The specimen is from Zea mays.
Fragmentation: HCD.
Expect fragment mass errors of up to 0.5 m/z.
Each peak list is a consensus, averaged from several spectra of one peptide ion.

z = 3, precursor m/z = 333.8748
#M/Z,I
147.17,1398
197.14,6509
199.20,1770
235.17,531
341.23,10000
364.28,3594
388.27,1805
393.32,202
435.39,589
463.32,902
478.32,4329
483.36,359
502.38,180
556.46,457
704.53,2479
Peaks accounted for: [(147.17, "y1 +K"), (341.23, "y3 +HG"), (478.32, "y4 +H"), (704.53, "y6 +LI"), (197.14, "b2 +VP"), (393.32, "y7-H2O++")]
Shortlist: {"VPVLIHHGK": "high"}
Modified residues: none
Chemical formula: C47H78N14O10
Theoretical neutral mass: 998.6025 Da